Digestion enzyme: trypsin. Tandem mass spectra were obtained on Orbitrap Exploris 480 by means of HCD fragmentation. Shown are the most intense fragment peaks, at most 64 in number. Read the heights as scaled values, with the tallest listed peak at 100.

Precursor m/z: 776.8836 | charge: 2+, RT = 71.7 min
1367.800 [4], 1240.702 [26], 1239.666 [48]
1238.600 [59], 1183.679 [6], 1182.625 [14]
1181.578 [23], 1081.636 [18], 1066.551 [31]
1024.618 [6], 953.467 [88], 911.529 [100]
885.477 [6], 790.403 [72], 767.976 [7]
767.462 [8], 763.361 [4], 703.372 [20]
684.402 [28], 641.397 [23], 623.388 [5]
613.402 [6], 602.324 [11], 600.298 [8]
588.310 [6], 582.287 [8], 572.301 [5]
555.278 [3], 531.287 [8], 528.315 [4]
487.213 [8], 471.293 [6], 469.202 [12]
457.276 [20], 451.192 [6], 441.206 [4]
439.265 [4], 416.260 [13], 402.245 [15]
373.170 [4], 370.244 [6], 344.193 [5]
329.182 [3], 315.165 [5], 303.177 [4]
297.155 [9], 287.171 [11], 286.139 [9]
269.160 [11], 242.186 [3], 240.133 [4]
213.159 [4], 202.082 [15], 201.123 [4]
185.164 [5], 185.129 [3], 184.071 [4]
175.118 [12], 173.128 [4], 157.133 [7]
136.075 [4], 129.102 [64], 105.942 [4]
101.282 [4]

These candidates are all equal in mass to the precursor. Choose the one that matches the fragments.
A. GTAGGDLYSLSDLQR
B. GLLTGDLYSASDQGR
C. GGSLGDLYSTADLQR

Chosen: C (GGSLGDLYSTADLQR).

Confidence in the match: 99%
Assignments: 136.075 is imm. Y, 173.128 is int. SL-CO, 175.118 is y1, 184.071 is b3-H2O, 201.123 is int. SL, 202.082 is b3, 286.139 is int. LGD, 287.171 is a4, 297.155 is b4-H2O, 303.177 is y2, 315.165 is b4, 373.170 is int. SLGD, 416.260 is y3, 469.202 is b6-H2O, 487.213 is b6, 531.287 is y4, 572.301 is a7, 582.287 is b7-H2O, 600.298 is b7, 602.324 is y5, 703.372 is y6, 763.361 is b8, 790.403 is y7, 953.467 is y8, 1066.551 is y9, 1181.578 is y10, 1238.600 is y11
Likely interfering peptide: ALKGTGIPLIADGGLR (2+), giving 185.129 is b2, 370.244 is b4, 402.245 is y4, 471.293 is b5, 528.315 is b6, 588.310 is y6, 641.397 is b7, 911.529 is y9, 1024.618 is y10, 1081.636 is y11, 1367.800 is y14